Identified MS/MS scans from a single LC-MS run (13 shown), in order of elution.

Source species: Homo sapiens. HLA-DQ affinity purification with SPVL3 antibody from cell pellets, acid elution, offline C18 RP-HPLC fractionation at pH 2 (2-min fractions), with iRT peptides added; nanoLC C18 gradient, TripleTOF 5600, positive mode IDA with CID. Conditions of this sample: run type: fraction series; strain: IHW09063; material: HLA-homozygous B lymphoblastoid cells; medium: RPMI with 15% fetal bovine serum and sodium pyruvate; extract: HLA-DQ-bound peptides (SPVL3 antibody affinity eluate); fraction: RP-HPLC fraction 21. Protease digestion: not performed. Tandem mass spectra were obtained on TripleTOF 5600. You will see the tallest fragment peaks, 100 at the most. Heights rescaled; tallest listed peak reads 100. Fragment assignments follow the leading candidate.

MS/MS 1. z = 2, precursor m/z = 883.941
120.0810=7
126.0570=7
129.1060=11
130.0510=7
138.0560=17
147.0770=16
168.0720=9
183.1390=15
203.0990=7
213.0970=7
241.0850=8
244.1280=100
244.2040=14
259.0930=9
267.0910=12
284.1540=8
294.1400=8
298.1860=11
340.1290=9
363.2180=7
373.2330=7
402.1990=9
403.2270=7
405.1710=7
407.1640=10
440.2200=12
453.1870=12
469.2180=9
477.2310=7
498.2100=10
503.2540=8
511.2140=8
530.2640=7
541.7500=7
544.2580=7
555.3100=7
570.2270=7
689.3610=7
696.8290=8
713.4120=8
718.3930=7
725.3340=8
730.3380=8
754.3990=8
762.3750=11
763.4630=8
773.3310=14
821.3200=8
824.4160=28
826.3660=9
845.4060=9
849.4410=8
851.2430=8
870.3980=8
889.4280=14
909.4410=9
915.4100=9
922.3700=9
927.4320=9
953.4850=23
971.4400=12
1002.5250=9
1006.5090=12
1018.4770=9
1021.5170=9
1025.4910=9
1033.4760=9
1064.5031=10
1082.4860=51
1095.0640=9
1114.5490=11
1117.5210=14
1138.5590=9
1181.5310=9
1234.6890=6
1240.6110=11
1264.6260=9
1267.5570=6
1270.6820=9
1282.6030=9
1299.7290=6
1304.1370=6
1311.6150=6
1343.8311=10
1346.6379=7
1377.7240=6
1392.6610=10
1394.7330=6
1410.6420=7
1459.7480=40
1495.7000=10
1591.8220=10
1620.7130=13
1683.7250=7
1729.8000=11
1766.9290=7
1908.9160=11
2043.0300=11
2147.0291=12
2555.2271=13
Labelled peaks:
ion	m/z
y(2)	244.1280
b(9)	1082.4860
b(13)-64	1459.7480
b(7)	824.4160
y(1)	147.0770
y(14)-18	1620.7130
b(13)^2	762.3750
b(9)-18	1064.5031
b(12)-18	1392.6610
b(11)	1282.6030
b(11)-18	1264.6260
b(10)	1181.5310
y(9)-17	1025.4910
b(9)-64	1018.4770
b(12)-18^2	696.8290
b(6)	725.3340
b(8)^2	477.2310
y(1)-17	130.0510
b(9)^2	541.7500
b(12)	1410.6420
ID: KYQM[Oxidation]TGVEEVTQIPQ
Reliability: 99%
Calculated mass: 1765.8557 Da
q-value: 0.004
Protein match: Disintegrin and metalloproteinase domain-containing protein 10 (ADAM10, O14672)
Organism: Homo sapiens

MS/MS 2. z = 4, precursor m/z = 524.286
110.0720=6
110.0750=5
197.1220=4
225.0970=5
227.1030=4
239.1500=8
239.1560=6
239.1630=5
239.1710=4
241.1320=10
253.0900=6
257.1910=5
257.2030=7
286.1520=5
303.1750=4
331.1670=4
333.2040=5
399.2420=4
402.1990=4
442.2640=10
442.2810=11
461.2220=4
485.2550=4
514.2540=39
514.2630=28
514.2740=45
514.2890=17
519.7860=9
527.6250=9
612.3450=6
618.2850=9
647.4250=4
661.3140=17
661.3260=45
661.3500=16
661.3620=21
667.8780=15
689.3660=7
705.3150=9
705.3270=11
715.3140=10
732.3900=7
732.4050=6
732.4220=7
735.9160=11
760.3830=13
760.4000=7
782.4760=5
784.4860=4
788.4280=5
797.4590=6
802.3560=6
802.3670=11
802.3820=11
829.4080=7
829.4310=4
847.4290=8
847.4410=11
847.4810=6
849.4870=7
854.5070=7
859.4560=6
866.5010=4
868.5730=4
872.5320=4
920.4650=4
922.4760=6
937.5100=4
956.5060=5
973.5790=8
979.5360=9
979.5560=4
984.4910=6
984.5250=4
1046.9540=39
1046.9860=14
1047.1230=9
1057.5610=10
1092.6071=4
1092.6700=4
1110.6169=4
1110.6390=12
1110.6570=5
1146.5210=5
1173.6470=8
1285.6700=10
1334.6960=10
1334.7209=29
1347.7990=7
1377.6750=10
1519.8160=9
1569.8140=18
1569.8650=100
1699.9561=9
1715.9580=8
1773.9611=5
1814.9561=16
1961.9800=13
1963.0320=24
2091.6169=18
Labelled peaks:
ion	m/z
b(5)	661.3260
y(11)	1334.7209
b(4)	514.2630
b(16)	1963.0320
y(11)^2	667.8780
p-18^4	519.7860
y(13)^3	527.6250
b(7)	847.4290
y(8)	973.5790
b(6)	760.4000
a(6)	732.4050
immonium H	110.0720
b(8)	984.4910
a(8)	956.5060
b(2)	286.1520
b(5)^2	331.1670
y(16)^4	485.2550
VSHH internal	461.2220
b(3)	399.2420
y(9)	1110.6169
y(9)-18	1092.6071
b(7)-18	829.4310
ID: RELDFVSHHVRTKLDEL
Reliability: 99%
Calculated mass: 2093.1018 Da
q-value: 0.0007
Protein match: Nucleobindin-1 (NUCB1, Q02818)
Organism: Homo sapiens

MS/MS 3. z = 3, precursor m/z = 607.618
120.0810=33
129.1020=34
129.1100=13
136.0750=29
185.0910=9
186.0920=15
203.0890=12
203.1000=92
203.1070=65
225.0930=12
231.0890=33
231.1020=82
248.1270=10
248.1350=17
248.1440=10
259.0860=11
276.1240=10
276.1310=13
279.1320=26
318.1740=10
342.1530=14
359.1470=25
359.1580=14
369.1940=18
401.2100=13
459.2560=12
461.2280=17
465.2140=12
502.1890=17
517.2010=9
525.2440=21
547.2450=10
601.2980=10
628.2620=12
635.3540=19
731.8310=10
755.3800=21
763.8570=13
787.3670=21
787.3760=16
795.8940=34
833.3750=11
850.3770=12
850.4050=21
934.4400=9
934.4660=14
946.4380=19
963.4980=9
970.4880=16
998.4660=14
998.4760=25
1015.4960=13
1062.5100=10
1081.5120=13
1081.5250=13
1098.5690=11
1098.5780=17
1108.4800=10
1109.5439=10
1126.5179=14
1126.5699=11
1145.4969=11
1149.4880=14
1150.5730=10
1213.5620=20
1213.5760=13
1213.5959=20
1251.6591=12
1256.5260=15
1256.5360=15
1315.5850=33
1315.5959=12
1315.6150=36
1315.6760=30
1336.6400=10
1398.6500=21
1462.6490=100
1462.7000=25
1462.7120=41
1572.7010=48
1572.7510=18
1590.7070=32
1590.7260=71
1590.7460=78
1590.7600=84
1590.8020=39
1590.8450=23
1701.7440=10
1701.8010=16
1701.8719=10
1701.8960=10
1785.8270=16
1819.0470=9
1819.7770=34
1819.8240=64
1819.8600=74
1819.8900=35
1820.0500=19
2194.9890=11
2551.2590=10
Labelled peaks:
ion	m/z
a(2)	203.1000
b(2)	231.1020
y(13)	1590.7460
y(11)	1315.6150
y(13)^2	795.8940
immonium F	120.0810
immonium Y	136.0750
y(12)	1462.7000
y(13)-17^2	787.3670
y(13)-18	1572.7510
y(9)-17	1126.5179
b(3)	359.1580
y(4)-64	401.2100
y(5)	628.2620
y(4)	465.2140
y(12)^2	731.8310
y(10)-64	1150.5730
y(3)	318.1740
y(14)-18	1701.7440
ID: TEQFTAMRDLYM[Oxidation]KNG
Reliability: 90%
Calculated mass: 1819.8233 Da
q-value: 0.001

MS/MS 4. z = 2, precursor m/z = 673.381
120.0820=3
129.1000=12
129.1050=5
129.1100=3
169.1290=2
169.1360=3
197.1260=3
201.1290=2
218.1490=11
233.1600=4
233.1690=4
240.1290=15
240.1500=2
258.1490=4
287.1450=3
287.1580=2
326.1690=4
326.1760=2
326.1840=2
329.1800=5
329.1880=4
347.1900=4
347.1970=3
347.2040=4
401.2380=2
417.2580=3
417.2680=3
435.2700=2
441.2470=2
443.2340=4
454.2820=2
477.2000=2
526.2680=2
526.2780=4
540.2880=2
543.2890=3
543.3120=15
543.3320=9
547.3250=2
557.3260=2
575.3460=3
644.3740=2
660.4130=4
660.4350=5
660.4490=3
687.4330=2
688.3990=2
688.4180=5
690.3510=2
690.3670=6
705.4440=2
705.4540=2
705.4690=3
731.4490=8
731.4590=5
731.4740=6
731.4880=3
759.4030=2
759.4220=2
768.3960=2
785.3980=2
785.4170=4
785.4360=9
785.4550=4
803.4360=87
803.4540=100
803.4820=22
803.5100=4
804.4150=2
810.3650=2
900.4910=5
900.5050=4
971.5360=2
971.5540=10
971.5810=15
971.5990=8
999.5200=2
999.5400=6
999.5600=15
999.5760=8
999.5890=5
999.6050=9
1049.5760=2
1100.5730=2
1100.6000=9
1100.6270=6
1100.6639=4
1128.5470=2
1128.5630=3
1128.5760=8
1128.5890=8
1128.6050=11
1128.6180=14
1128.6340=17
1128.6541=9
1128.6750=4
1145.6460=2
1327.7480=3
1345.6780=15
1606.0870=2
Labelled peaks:
ion	m/z
b(7)	803.4360
y(5)	543.3120
b(9)	999.5600
b(10)	1128.6050
y(2)	218.1490
a(9)	971.5540
b(7)-18	785.4360
a(10)	1100.6000
b(8)	900.4910
b(6)	688.4180
y(3)-18	329.1800
LDP internal	326.1690
y(3)	347.1900
a(6)	660.4130
a(2)	233.1690
y(5)-17	526.2780
immonium R	129.1100
immonium F	120.0820
b(3)	417.2580
b(5)-18	557.3260
ID: LFRGTLDPVEKA
Reliability: 99%
Calculated mass: 1344.7402 Da
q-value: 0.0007
Protein match: Heat shock cognate 71 kDa protein (HSPA8, P11142)
Organism: Homo sapiens

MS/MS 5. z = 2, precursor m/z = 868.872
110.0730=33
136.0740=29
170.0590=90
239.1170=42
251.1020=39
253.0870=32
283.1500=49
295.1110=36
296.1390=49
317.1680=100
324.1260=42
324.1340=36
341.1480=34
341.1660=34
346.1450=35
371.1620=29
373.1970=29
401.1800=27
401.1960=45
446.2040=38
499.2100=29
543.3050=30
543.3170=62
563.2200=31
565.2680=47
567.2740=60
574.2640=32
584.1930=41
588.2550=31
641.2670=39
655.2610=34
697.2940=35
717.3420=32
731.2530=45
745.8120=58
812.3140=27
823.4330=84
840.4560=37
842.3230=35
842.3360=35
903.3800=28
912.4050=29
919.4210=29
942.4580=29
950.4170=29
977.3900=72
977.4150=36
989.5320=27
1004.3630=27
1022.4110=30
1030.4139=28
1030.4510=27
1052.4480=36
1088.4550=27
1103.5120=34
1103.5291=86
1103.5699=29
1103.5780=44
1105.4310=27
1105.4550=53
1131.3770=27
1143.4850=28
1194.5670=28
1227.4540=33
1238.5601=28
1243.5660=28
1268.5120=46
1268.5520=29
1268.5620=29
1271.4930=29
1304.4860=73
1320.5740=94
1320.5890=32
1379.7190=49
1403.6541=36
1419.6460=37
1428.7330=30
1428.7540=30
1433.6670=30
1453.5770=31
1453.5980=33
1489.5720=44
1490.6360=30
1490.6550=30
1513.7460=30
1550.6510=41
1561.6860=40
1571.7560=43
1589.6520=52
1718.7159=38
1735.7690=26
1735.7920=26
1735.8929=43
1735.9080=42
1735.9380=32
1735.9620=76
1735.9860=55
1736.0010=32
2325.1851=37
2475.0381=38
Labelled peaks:
ion	m/z
y(8)	977.3900
b(12)^2	745.8120
y(9)	1105.4550
b(13)	1589.6520
y(10)	1268.5120
y(13)	1550.6510
a(13)	1561.6860
b(8)-17	977.4150
b(3)	341.1660
immonium H	110.0730
y(12)	1453.5770
b(12)	1490.6360
immonium Y	136.0740
y(4)	499.2100
b(10)	1238.5601
y(9)-17	1088.4550
y(7)-18	812.3140
ID: WPGQYQFSEDHDVE
Reliability: 99%
Calculated mass: 1735.7114 Da
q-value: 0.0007
Protein match: Beta-galactosidase (GLB1, P16278)
Organism: Homo sapiens

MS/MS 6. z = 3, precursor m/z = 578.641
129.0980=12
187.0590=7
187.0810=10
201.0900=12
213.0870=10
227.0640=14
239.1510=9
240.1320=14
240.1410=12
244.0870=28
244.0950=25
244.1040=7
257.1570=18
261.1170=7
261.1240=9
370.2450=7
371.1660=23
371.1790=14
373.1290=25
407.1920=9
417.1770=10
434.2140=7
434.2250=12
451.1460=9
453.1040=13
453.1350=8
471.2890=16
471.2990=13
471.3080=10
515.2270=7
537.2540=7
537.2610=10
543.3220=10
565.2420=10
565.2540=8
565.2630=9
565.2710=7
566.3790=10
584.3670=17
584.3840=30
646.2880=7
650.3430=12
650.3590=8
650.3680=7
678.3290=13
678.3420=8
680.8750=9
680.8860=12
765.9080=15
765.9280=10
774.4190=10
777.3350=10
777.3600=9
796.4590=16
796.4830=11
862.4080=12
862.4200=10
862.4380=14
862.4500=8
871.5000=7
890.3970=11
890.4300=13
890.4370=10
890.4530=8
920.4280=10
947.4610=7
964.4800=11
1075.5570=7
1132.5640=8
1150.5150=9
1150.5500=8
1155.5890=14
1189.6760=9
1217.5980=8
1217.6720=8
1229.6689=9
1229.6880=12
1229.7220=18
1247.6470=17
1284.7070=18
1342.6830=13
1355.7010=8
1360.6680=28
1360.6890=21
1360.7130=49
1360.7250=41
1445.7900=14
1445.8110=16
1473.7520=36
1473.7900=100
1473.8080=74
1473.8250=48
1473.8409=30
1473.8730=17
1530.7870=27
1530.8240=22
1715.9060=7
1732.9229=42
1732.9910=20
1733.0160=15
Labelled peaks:
ion	m/z
b(12)	1473.7900
b(11)	1360.7130
b(5)	584.3840
y(3)-17	244.0950
b(13)	1530.8240
b(2)	257.1570
b(7)	796.4590
b(4)	471.2890
b(13)^2	765.9080
b(2)-17	240.1320
a(12)	1445.7900
b(11)-18	1342.6830
b(5)-18	566.3790
PDYRNM internal	777.3350
b(10)	1229.6689
y(10)	1150.5150
b(11)^2	680.8750
b(2)-18	239.1510
YRNM internal	565.2540
y(10)-18	1132.5640
PDYRN internal	646.2880
YRN internal	434.2140
y(3)	261.1170
ID: KQTIIPDYRNMIGQG
Reliability: 99%
Calculated mass: 1732.8930 Da
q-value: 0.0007

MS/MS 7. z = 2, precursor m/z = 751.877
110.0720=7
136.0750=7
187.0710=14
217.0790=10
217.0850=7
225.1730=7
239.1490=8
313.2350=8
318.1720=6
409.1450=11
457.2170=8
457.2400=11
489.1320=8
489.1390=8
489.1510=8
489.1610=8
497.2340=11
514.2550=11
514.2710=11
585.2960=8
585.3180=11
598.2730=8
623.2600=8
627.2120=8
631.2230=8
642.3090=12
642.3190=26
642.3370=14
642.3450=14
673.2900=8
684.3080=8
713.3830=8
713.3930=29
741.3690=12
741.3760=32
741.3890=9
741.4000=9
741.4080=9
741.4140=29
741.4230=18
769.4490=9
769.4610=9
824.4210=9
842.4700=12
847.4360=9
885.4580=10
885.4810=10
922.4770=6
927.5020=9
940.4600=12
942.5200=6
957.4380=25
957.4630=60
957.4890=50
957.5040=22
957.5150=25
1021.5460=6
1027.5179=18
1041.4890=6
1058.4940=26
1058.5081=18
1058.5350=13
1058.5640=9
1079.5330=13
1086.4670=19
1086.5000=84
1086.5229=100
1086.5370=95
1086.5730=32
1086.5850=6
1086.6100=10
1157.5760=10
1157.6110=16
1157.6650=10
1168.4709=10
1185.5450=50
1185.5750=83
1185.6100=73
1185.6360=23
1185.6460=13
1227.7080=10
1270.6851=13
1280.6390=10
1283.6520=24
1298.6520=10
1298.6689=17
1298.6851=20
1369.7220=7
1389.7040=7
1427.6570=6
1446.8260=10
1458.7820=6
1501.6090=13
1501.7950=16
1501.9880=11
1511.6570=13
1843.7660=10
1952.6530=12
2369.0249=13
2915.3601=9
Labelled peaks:
ion	m/z
b(10)	1086.5000
b(11)	1185.5750
b(9)	957.4630
a(7)	713.3930
b(6)	642.3190
a(10)	1058.5081
y(2)-18	187.0710
b(4)-17	497.2340
b(4)	514.2550
b(12)	1298.6520
b(12)-18	1280.6390
a(11)	1157.5760
b(8)-18	824.4210
b(7)	741.3890
b(5)	585.2960
y(3)	318.1720
ID: RLDEAGVTDEVLDA
Reliability: 99%
Calculated mass: 1501.7260 Da
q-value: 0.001
Protein match: Protein-tyrosine sulfotransferase 2 (TPST2, O60704)
Organism: Homo sapiens

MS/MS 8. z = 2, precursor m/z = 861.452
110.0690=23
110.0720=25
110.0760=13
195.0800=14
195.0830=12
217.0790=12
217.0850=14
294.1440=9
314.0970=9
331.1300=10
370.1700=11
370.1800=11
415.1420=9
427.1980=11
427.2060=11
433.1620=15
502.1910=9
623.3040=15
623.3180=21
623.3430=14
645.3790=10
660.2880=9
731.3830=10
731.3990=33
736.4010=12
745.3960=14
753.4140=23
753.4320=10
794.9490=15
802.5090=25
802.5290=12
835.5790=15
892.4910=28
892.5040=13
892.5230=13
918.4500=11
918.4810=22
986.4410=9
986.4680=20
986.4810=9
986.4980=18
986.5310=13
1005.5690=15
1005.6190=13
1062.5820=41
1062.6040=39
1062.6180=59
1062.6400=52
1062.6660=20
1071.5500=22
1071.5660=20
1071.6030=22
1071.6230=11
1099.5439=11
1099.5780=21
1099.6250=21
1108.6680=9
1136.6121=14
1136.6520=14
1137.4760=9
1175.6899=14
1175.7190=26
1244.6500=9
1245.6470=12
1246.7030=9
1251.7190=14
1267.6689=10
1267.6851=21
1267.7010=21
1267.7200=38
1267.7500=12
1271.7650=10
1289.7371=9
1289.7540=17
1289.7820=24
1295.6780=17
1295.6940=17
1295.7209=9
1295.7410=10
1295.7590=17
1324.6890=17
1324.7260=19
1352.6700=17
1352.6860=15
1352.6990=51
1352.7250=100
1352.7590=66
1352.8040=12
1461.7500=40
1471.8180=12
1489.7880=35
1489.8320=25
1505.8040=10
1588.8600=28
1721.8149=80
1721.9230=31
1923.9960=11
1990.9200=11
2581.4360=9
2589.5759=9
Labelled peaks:
ion	m/z
b(13)	1352.7250
y(10)	1062.6040
b(14)	1489.7880
b(15)	1588.8600
immonium H	110.0720
y(14)^2	753.4140
a(12)	1267.7010
y(6)	623.3180
b(10)	1099.5780
a(13)	1324.7260
b(9)	986.4980
b(12)	1295.6940
y(9)	1005.5690
b(4)	433.1620
b(15)^2	794.9490
b(14)^2	745.3960
y(11)	1175.6899
y(8)	892.5040
b(2)	217.0790
y(7)	736.4010
y(3)	370.1700
y(4)	427.1980
y(14)	1505.8040
y(12)^2	645.3790
TDN internal	331.1300
y(12)-18	1271.7650
y(12)	1289.7371
b(4)-18	415.1420
b(6)	660.2880
ID: TDTDNLGIRIPVGHVD
Reliability: 99%
Calculated mass: 1720.8744 Da
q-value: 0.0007
Protein match: Phospholipase A1 member A (PLA1A, Q53H76)
Organism: Homo sapiens

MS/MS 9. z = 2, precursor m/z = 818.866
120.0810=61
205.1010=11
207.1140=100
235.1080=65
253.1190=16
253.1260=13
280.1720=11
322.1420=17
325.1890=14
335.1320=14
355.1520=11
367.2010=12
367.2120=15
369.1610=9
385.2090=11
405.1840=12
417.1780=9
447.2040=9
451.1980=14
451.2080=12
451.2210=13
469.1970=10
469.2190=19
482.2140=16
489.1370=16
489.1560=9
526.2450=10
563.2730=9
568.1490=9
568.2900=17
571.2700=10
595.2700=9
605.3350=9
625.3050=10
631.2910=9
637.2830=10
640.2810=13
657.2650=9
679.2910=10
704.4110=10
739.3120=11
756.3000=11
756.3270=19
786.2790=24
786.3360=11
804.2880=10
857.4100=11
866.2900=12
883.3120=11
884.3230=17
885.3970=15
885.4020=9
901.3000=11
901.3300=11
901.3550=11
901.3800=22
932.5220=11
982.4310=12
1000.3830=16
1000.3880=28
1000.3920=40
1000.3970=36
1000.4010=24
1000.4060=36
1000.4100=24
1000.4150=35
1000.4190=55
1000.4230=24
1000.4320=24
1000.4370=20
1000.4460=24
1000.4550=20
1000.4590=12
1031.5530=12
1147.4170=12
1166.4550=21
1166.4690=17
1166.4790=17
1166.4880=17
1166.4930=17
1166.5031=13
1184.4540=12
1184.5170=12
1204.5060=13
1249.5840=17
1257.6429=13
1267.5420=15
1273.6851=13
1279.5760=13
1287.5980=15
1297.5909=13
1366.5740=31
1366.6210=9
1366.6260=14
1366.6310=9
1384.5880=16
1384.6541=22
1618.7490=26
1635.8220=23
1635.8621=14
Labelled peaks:
ion	m/z
y(2)-18	235.1080
immonium F	120.0810
b(9)	1000.4060
b(13)-18	1366.5740
b(7)	756.3270
y(3)-18	322.1420
y(11)-17	1166.4690
b(11)-18	1166.4790
b(5)	568.2900
y(2)	253.1190
b(13)	1384.5880
b(8)	885.3970
b(3)	325.1890
b(12)	1297.5909
b(12)-18	1279.5760
b(11)	1184.5170
b(9)-18	982.4310
PSIS internal	385.2090
b(7)-17	739.3120
b(6)	625.3050
PQENGM internal	657.2650
ID: VPQENGMEDPSISFS
Reliability: 99%
Calculated mass: 1635.7087 Da
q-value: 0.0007
Protein match: Nucleolar protein 56 (NOP56, O00567)
Organism: Homo sapiens

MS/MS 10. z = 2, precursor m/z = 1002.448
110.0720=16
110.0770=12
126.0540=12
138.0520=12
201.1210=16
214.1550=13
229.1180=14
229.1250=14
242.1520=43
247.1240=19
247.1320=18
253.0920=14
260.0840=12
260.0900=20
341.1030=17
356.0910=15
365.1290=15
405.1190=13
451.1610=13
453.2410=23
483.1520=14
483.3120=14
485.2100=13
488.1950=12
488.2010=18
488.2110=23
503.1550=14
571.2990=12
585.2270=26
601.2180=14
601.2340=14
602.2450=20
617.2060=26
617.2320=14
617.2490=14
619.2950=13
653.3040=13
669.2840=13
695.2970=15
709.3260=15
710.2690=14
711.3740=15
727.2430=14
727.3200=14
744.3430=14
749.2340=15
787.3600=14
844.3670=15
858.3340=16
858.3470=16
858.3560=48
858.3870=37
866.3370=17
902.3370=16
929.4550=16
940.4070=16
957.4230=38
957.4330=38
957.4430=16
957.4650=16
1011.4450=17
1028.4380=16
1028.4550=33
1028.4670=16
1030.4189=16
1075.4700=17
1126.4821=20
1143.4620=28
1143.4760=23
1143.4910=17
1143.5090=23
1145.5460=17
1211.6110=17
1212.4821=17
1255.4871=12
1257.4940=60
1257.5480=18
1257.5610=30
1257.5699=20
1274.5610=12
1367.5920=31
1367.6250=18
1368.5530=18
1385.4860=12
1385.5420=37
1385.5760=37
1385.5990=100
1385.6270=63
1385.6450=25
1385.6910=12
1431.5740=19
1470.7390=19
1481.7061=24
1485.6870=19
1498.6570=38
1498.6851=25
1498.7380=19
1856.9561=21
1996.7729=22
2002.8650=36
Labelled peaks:
ion	m/z
b(12)	1385.5990
b(7)	858.3560
b(2)	242.1520
b(8)	957.4230
b(12)-18	1367.5920
b(13)	1498.6851
DSG internal	260.0900
b(10)-17	1126.4821
b(12)-17	1368.5530
y(2)	247.1320
y(5)-18	488.2010
b(11)	1257.5480
b(10)	1143.4910
b(9)-17	1011.4450
y(10)-17	1030.4189
b(9)	1028.4670
immonium H	110.0720
b(8)-17	940.4070
NFC internal	365.1290
y(8)-17	844.3670
y(2)-18	229.1180
a(2)	214.1550
y(6)	619.2950
ID: IQNFCHDVADNQIDSGDL
Reliability: 99%
Calculated mass: 2002.8691 Da
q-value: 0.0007
Protein match: Golgi apparatus protein 1 (GLG1, Q92896)
Organism: Homo sapiens

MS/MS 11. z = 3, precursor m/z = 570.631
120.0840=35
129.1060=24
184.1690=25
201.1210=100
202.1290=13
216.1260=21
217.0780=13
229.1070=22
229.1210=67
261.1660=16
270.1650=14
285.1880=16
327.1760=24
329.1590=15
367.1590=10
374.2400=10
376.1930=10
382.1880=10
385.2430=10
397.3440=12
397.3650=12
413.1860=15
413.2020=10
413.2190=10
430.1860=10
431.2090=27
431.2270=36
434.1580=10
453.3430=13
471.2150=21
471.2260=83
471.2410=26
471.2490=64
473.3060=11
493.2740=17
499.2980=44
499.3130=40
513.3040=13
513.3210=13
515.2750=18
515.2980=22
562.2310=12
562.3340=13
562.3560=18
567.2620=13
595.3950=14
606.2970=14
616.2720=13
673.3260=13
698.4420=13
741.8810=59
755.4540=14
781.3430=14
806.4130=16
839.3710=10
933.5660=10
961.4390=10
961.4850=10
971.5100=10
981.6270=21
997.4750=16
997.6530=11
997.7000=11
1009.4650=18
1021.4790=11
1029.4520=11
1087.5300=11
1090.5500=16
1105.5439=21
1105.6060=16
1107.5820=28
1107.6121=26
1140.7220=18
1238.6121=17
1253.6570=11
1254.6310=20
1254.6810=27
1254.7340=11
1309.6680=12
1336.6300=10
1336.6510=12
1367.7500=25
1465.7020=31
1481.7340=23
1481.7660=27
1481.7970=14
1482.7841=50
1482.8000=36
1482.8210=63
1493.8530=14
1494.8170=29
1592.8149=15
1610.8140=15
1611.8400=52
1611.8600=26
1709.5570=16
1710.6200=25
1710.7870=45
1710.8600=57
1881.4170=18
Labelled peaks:
ion	m/z
a(2)	201.1210
b(2)	229.1210
y(13)	1481.7660
y(14)	1610.8140
y(14)-18	1592.8149
b(12)	1336.6510
y(11)	1253.6570
y(4)	473.3060
y(3)	374.2400
ID: VEDIFTSCKDVVVQK
Reliability: 90%
Calculated mass: 1708.8706 Da
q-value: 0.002
Protein match: 26S proteasome non-ATPase regulatory subunit 2 (PSMD2, Q13200)
Organism: Homo sapiens

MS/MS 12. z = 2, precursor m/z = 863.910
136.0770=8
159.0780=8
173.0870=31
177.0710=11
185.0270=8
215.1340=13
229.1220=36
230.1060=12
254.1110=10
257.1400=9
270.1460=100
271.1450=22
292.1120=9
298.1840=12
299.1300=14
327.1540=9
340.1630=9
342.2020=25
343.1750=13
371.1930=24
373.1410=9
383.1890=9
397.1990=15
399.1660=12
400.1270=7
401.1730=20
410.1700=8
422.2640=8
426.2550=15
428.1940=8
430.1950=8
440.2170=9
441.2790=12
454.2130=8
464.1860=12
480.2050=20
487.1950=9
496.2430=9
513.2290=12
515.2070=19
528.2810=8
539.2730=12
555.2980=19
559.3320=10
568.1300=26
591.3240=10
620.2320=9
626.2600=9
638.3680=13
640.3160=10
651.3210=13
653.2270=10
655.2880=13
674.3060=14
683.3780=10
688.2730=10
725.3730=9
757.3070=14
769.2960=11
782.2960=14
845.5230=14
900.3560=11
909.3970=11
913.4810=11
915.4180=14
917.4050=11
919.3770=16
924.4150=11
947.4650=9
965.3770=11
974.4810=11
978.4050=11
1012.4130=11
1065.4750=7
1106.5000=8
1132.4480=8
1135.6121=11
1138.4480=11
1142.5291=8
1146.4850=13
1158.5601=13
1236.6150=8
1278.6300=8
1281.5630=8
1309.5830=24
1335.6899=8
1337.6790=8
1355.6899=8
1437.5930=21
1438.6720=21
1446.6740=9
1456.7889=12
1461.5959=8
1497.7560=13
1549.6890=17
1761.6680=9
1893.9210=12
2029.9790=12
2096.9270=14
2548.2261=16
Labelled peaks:
ion	m/z
b(2)	229.1220
b(3)	342.2020
b(12)	1309.5830
b(13)	1437.5930
b(5)	555.2980
b(11)	1146.4850
b(6)-18	638.3680
b(4)	441.2790
b(9)	974.4810
b(7)-18	725.3730
y(2)-18	159.0780
immonium Y	136.0770
ID: VELVNTSCQDGYQLTG
Reliability: 99%
Calculated mass: 1725.7880 Da
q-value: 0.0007
Protein match: Complement receptor type 2 (CR2, P20023)
Organism: Homo sapiens

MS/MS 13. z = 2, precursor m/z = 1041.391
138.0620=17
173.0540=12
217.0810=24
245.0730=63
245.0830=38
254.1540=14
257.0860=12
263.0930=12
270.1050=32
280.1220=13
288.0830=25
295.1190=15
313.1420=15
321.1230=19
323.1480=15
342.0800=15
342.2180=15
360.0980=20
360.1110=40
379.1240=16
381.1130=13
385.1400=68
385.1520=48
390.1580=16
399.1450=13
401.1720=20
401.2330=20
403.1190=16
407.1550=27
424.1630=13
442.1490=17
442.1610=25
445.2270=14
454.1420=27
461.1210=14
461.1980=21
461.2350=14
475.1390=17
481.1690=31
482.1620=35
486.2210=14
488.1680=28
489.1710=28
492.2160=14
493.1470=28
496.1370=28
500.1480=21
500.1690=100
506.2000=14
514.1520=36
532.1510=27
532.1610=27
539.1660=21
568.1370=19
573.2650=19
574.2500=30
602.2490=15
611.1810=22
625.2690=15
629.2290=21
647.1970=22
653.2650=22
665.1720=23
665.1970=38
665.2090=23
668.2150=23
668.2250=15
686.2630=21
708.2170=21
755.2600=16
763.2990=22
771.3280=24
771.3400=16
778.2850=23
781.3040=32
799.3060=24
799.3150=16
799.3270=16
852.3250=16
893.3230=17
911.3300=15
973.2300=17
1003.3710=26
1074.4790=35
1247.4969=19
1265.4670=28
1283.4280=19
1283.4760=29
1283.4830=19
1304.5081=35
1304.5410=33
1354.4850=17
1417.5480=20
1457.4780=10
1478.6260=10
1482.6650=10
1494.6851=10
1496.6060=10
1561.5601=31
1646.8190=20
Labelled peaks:
ion	m/z
PGDDD internal	500.1690
PGDD internal	385.1400
y(2)-18	245.0730
y(3)-18	360.1110
y(6)	665.1970
b(12)	1304.5081
b(8)-18	781.3040
y(11)	1283.4760
y(11)-18	1265.4670
y(4)	493.1470
b(5)	442.1610
GDD internal	288.0830
a(8)	771.3280
b(8)	799.3060
b(7)-18	668.2150
y(7)	778.2850
y(6)-18	647.1970
DDIG internal	401.1720
y(4)-18	475.1390
y(8)	893.3230
GDDD internal	403.1190
QFDD internal	506.2000
DEIQ internal	486.2210
y(2)	263.0930
ID: GPGDDDEIQFDDIGDDDED
Reliability: 90%
Calculated mass: 2080.7505 Da
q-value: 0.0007